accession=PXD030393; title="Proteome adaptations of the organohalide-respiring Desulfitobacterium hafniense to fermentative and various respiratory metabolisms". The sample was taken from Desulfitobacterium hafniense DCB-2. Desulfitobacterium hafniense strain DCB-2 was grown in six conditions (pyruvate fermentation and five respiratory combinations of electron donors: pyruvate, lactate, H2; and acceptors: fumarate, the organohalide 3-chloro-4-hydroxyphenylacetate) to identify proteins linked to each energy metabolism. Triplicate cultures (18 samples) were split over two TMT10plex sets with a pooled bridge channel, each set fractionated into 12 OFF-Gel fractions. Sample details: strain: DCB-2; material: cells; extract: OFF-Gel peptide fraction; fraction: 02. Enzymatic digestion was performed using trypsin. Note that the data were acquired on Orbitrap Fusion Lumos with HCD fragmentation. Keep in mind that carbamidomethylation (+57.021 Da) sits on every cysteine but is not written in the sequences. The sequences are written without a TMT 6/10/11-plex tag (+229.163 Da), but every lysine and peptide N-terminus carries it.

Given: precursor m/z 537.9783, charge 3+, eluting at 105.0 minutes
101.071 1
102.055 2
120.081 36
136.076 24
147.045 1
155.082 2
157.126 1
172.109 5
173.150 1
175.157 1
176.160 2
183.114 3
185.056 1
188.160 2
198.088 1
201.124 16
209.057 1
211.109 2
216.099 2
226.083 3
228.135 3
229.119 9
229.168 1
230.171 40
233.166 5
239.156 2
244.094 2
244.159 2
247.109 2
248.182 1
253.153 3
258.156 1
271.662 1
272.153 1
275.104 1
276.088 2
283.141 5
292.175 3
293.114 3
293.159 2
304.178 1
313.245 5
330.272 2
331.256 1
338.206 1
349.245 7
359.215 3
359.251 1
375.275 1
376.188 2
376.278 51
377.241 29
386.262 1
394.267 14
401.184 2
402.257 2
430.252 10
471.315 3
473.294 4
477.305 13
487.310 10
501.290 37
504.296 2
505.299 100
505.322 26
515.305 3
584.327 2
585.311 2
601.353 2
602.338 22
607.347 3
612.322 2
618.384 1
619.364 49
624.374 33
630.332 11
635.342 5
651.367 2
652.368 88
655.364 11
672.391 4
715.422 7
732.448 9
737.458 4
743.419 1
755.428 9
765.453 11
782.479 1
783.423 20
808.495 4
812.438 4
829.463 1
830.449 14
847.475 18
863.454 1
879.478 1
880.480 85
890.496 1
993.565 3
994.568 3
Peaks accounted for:
  101.071 Q immonium
  102.055 E immonium
  120.081 F immonium
  201.124 internal ID-CO
  216.099 internal NE-CO
  226.083 internal NE-H2O
  228.135 internal LN
  229.119 internal ID
  230.171 intact tag
  244.094 internal NE
  244.159 y2-H2O++
  349.245 a1
  359.251 y1-NH3
  376.188 internal FID
  376.278 y1
  377.241 b1
  477.305 a2
  487.310 y2-H2O
  505.299 b2
  505.322 y2
  601.353 y3-H2O
  602.338 y3-NH3
  619.364 y3
  624.374 a3
  635.342 b3-NH3
  652.368 b3
  715.422 y4-NH3
  732.448 y4
  737.458 a4
  765.453 b4
  829.463 y5-H2O
  830.449 y5-NH3
  847.475 y5
  863.454 b5-NH3
  880.480 b5
  993.565 b6
  994.568 b6 13C
Proposed peptides: {"FQFIDLNEK": 0.99}
PTMs: only the fixed ones | Formula: C70[13C]8H120N14[15N]2O20 | Precursor mass error: +3.5 ppm | Explained intensity: 74% | Cleavages seen: 8 of 8 | Measured neutral mass: 1610.913 Da